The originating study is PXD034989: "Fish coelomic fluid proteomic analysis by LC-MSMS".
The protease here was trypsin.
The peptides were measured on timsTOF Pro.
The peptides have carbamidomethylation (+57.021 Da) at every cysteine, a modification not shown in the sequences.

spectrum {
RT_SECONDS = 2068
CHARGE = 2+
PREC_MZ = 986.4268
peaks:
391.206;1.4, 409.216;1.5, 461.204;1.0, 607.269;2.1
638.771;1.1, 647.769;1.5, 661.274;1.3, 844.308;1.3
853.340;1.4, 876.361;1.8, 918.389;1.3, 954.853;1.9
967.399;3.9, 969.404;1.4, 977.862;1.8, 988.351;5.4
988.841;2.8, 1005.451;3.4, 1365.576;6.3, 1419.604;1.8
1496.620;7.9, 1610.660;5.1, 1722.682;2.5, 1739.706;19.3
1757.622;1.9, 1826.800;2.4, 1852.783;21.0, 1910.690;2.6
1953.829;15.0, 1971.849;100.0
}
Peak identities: y5 = 607.27; y9 = 1005.45; b4 = 409.22; b9 = 967.40; b12++ +PTE = 647.77; b13 +A = 1365.58; b14 +M = 1496.62; b15 +N = 1610.66; b16 +E = 1739.71; b17 +L = 1852.78; y6-NH3 = 661.27; b4-H2O = 391.21; b12-H2O++ = 638.77; b16-NH3 = 1722.68; b17-NH3++ = 918.39; parent = 1971.85
Likeliest peptide: HTAVSSHSCPTEAMNELT (good)
Modified residues: only the fixed ones
Elemental formula: C79H126N24O31S2
Calculated monoisotopic mass: 1970.8462 Da
Explained intensity: 81%
Backbone bonds with an ion: 8 of 17
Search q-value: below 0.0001
Observed mass: 1970.839 Da
Order not fixed by the main ion series: H1-V4, S5-C9, P10-E12